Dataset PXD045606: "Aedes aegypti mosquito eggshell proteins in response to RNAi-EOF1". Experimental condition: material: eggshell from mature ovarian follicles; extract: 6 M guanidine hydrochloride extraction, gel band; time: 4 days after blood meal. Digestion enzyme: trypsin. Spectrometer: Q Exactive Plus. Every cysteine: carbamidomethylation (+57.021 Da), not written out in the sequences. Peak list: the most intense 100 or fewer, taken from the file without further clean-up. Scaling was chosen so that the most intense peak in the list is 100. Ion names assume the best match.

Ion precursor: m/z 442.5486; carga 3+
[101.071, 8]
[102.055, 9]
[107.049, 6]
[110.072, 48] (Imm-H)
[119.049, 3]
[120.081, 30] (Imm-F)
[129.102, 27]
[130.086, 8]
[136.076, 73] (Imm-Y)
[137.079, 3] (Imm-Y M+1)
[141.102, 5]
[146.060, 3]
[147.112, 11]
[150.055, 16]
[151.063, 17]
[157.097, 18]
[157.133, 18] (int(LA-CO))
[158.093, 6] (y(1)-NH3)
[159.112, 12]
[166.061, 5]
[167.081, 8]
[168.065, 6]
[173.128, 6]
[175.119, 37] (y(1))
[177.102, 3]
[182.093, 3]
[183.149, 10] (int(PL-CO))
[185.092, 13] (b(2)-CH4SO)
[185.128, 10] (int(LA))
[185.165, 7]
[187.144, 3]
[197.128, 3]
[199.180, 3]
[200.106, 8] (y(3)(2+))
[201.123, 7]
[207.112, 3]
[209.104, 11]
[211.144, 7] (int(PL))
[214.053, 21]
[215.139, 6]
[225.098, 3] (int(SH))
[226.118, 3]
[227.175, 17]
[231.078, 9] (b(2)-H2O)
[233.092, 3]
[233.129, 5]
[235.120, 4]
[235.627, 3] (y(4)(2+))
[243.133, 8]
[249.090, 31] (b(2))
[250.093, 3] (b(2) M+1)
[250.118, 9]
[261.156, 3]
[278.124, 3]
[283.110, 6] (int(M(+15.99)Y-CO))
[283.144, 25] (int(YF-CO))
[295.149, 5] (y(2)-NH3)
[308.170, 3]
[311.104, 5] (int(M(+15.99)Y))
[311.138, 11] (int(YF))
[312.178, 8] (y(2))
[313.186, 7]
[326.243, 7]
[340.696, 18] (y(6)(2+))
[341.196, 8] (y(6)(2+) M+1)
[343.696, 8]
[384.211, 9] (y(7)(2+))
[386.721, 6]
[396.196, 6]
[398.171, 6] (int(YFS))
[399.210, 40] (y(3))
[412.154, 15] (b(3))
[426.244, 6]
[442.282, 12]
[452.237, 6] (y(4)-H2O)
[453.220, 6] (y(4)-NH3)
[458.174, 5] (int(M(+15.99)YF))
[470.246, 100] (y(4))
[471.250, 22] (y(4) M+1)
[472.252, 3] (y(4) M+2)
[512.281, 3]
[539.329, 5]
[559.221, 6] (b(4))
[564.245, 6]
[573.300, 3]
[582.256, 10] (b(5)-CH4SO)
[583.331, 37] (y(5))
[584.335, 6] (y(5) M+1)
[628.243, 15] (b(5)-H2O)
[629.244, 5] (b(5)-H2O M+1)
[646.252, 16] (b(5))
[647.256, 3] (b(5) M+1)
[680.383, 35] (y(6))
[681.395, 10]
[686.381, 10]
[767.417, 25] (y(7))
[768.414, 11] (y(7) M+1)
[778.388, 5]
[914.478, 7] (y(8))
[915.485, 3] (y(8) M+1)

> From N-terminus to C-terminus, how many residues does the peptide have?
11 residues in total.

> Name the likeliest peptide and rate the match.
TM(+15.99)YFSPLASHR - confident, 99%

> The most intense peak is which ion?
For m/z 470.246, the assignment is y(4): the last 4 residues (ASHR), charge 1+.

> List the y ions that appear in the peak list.
y1, y2, y3, y4, y5, y6, y7 and y8.